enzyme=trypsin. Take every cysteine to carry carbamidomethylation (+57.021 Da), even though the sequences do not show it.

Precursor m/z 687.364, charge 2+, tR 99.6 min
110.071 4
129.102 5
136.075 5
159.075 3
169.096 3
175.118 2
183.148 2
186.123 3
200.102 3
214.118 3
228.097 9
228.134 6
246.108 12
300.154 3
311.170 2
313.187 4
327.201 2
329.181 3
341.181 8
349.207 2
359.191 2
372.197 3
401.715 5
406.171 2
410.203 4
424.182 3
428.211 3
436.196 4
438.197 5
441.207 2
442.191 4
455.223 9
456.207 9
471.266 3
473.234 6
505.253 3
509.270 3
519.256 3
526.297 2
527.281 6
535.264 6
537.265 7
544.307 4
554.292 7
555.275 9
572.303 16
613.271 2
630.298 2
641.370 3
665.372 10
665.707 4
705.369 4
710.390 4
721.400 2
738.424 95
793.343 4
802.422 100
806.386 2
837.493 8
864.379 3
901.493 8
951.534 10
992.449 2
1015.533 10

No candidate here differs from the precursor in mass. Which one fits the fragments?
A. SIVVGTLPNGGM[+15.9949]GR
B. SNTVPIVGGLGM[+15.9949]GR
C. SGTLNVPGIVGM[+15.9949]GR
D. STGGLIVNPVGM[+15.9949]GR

SGTLNVPGIVGM[+15.9949]GR, option C. The number of matched b and y ions is 2 for A, 2 for B, 12 for C and 4 for D.

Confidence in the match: near certain, 99%
Peak labels: internal GT at 159.08; y1 at 175.12; internal NV-CO at 186.12; internal NV at 214.12; b3-H2O at 228.10; internal LN at 228.13; b3 at 246.11; internal NVP at 311.17; internal LNV at 327.20; internal TLN at 329.18; b4-H2O at 341.18; b4 at 359.19; y4-CH4SO at 372.20; y8(2+) at 401.72; y4 at 436.20; b5-H2O at 455.22; b5-NH3 at 456.21; y5-CH4SO at 471.27; b5 at 473.23; y5 at 535.26; a6 at 544.31; b6-H2O at 554.29; b6-NH3 at 555.28; b6 at 572.30; y7-CH4SO at 641.37; y7 at 705.37; y8-CH4SO at 738.42; y8 at 802.42; y9-CH4SO at 837.49; y9 at 901.49; y10-CH4SO at 951.53; y10 at 1015.53